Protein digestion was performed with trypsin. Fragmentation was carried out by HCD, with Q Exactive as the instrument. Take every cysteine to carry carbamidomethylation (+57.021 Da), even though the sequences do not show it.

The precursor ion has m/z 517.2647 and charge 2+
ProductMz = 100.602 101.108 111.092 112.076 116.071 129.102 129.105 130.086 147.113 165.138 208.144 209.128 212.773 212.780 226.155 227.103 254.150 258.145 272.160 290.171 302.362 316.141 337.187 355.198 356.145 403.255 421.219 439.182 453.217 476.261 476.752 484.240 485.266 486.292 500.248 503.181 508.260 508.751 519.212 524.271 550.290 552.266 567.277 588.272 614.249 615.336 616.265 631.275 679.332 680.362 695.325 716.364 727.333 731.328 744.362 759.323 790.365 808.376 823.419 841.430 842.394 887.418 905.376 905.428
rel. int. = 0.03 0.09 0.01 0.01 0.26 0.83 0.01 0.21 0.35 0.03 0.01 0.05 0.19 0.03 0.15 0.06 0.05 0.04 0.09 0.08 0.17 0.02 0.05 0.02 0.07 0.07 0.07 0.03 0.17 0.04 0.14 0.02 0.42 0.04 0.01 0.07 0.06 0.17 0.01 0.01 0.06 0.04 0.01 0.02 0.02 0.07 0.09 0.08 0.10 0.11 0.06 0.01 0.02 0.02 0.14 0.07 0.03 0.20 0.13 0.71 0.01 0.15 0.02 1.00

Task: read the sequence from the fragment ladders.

At charge 2+, a precursor m/z of 517.2647 gives a neutral mass of 1032.515 Da.

y ladder from the C-terminus, baseline water + proton = 19.018:
y1 147.113: +128.095 = K
y2 290.171: +143.058 = E(+14.02)
y3 403.255: +113.084 = L/I
y4 550.290: +147.035 = M(+15.99)
y5 679.332: +129.042 = E
y6 808.376: +129.044 = E
y7 905.428: +97.052 = P
Mass difference, last y ion to MH+: 128.09 = K

Stepping through the b ions from the N-terminus, beginning from a proton (1.007):
b2 226.155: +225.148 = a mass that would fit K + P
b3 355.198: +129.043 = E
b4 484.240: +129.042 = E
b5 631.275: +147.035 = M(+15.99)
b6 744.362: +113.087 = L/I
b7 887.418: +143.056 = E(+14.02)
From the final b ion to the whole peptide (MH+ minus water): 128.09 = K

KPEEM(ox)LE(me)K matches; calculated mass 1032.516 Da. Note that the steps do not separate L from I.

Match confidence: highly likely
Peak assignments: 147.113 -> y1 +K, 290.171 -> y2 +E(me), 403.255 -> y3 +L, 550.290 -> y4 +M(ox), 679.332 -> y5 +E, 808.376 -> y6 +E, 905.428 -> y7 +P, 453.217 -> y7^2, 226.155 -> b2 +KP, 355.198 -> b3 +E, 484.240 -> b4 +E, 631.275 -> b5 +M(ox), 316.141 -> b5^2, 744.362 -> b6 +L, 887.418 -> b7 +E(me), 129.102 -> y1-18, 130.086 -> y1-17, 272.160 -> y2-18, 486.292 -> y4-64, 615.336 -> y5-64, 790.365 -> y6-18, 841.430 -> y7-64, 421.219 -> y7-64^2, 208.144 -> b2-18, 209.128 -> b2-17, 337.187 -> b3-18, 567.277 -> b5-64, 614.249 -> b5-17, 680.362 -> b6-64, 727.333 -> b6-17, 823.419 -> b7-64, 101.108 -> a1, 716.364 -> a6, 485.266 -> precursor-64^2, 508.260 -> precursor-18^2, 508.751 -> precursor-17^2, 227.103 -> internal PE, 356.145 -> internal PEE, 503.181 -> internal PEEM(ox), 519.212 -> internal EEM(ox)L, 616.265 -> internal PEEM(ox)L, 759.323 -> internal PEEM(ox)LE(me)